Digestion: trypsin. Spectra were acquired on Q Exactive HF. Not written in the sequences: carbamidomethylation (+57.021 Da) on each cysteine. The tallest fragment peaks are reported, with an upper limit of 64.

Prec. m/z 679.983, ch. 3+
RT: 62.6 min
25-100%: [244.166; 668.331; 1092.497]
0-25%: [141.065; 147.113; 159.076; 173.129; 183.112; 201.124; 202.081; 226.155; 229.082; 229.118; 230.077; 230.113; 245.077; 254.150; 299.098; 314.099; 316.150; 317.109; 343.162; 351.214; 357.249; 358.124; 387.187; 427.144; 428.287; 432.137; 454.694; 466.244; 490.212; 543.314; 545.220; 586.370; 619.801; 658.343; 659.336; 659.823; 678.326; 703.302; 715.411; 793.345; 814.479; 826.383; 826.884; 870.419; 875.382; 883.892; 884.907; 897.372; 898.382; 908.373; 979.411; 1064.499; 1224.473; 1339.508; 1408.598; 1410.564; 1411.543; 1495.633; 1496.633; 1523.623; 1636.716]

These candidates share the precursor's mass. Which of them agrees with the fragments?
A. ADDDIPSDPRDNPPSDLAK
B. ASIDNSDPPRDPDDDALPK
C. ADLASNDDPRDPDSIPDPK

Option: B; peptide: ASIDNSDPPRDPDDDALPK.

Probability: 99%
Annotated peaks:
147.113,y1+ +K
244.166,y2+ +P
357.249,y3+ +L
428.287,y4+ +A
543.314,y5+ +D
658.343,y6+ +D
870.419,y8+ +PD
619.801,y11++ +PRD
668.331,y12++ +P
826.383,y15++ +NSD
883.892,y16++ +D
159.076,b2+ +AS
387.187,b4+ +ID
1495.633,b14+
226.155,y2-H2O+
659.823,y12-NH3++
875.382,y16-NH3++
141.065,b2-H2O+
254.150,b3-H2O+
173.129,internal SI-CO
183.112,internal SI-H2O
201.124,internal SI
202.081,internal NS
229.118,internal ID
230.077,internal DN
299.098,internal DNS-H2O
316.150,internal SID
317.109,internal DNS
343.162,internal IDN
351.214,internal PPR
432.137,internal DNSD
466.244,internal DPPR
678.326,internal PPRDPD
826.884,y15++ M+1
1496.633,b14+ M+1